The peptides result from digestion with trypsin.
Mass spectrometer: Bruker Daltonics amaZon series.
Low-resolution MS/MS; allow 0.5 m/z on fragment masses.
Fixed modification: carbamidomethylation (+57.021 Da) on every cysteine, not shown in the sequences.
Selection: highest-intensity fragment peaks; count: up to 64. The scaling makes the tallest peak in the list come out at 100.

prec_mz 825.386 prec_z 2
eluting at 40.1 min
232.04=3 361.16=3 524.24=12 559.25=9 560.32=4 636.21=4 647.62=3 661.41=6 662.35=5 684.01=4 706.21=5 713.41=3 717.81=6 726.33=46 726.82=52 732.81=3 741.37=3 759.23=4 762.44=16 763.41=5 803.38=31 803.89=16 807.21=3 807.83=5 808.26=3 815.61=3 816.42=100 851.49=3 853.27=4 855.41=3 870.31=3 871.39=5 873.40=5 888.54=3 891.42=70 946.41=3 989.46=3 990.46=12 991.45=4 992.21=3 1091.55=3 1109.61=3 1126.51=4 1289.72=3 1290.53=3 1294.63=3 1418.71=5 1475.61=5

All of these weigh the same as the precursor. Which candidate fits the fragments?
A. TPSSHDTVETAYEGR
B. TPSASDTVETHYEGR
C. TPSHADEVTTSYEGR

Candidate B.

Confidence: 0.99
Peak annotations:
- 232.04: y2
- 361.16: y3
- 524.24: y4
- 559.25: b6
- 560.32: b6 M+1
- 661.41: y5
- 726.82: y13^2
- 741.37: b8-18
- 759.23: b8
- 762.44: y6
- 763.41: y6 M+1
- 816.42: prec-18^2
- 870.31: b9-18
- 871.39: b9-17
- 873.40: y7-18
- 888.54: b9
- 891.42: y7
- 989.46: b10
- 990.46: y8
- 991.45: y8 M+1
- 1091.55: y9
- 1126.51: b11
- 1418.71: b13
- 1475.61: b14